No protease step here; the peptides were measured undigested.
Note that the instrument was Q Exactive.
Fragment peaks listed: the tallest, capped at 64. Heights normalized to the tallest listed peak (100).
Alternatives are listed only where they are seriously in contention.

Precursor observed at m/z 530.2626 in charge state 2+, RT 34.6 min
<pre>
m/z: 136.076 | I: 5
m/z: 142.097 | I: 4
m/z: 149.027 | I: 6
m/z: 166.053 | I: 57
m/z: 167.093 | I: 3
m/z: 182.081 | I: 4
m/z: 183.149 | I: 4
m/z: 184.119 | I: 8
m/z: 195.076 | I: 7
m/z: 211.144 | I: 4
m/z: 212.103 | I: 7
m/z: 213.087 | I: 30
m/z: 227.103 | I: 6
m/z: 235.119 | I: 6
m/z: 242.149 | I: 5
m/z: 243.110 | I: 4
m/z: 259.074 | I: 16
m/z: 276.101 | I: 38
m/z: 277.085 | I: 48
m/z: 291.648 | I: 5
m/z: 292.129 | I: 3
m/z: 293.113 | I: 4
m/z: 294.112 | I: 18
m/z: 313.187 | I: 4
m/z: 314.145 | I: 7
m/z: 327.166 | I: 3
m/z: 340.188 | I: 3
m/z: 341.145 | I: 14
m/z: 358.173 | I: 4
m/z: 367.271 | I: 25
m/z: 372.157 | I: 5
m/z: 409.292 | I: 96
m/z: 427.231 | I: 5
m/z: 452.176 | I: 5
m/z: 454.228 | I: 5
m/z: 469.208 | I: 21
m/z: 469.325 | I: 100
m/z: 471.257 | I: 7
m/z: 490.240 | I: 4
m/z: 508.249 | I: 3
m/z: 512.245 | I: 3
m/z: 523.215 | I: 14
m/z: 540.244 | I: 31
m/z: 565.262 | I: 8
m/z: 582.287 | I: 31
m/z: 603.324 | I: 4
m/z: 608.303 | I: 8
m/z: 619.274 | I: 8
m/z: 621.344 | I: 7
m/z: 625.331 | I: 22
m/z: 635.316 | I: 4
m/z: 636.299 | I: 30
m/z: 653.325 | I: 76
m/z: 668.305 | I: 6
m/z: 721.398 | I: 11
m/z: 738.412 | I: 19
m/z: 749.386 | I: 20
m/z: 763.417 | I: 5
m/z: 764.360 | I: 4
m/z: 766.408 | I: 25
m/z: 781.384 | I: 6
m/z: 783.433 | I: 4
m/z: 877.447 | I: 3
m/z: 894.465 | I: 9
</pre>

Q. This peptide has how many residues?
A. 9 residues in total.

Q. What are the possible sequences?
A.
- LPENQAIQM(ox), 0.99

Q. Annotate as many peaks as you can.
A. 166.05 [y1]; 183.15 [a2]; 211.14 [b2]; 276.10 [y2-18]; 277.09 [y2-17]; 294.11 [y2]; 313.19 [internal-QAI]; 314.15 [internal-NQA]; 340.19 [b3]; 341.15 [internal-PEN]; 427.23 [internal-NQAI]; 454.23 [b4]; 540.24 [internal-PENQA]; 565.26 [b5-17]; 582.29 [b5]; 625.33 [a6]; 635.32 [b6-18]; 636.30 [b6-17]; 653.33 [b6]; 738.41 [a7]; 749.39 [b7-17]; 766.41 [b7]; 877.45 [b8-17]; 894.47 [b8]